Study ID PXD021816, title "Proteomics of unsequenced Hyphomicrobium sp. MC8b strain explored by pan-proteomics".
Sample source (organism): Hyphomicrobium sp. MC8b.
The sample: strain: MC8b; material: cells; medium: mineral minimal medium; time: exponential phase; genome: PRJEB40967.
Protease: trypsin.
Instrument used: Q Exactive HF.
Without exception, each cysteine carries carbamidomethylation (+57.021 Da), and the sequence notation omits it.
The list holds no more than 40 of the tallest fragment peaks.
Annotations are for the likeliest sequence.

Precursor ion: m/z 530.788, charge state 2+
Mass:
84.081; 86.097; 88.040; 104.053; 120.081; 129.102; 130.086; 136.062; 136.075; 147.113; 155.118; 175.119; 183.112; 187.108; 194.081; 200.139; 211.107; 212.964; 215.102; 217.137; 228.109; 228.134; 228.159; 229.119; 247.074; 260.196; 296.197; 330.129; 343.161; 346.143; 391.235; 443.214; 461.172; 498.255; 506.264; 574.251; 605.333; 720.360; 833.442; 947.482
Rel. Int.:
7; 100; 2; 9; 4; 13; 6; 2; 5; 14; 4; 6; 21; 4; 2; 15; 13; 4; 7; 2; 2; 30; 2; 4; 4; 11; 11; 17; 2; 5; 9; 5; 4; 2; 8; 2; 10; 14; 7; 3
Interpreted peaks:
ion	m/z
y1 +K	147.113
y2 +L	260.196
y3 +M	391.235
y4 +D	506.264
y5 +V	605.333
y6 +N(+0.98)	720.360
y7 +I	833.442
y8 +N	947.482
b2 +LN	228.134
y1-H2O	129.102
y1-NH3	130.086
b2-NH3	211.107
a2	200.139
internal N(+0.98)V-CO	187.108
internal N(+0.98)V	215.102
internal IN(+0.98)	229.119
internal DM	247.074
internal N(+0.98)VD	330.129
internal NIN(+0.98)	343.161
internal VDM	346.143
internal IN(+0.98)VD	443.214
internal N(+0.98)VDM	461.172
Imm-K-NH3	84.081
Imm-L/I	86.097
Imm-D	88.040
Imm-M	104.053
Rank 1: LNIN(+0.98)VDMLK (0.99)
Mods: deamidation on N4 | Chemical formula: C46H81N11O15S | Bond coverage: 8 of 8 | From protein: FeS assembly ATPase SufC (HYPDE_35353, N0B8X3)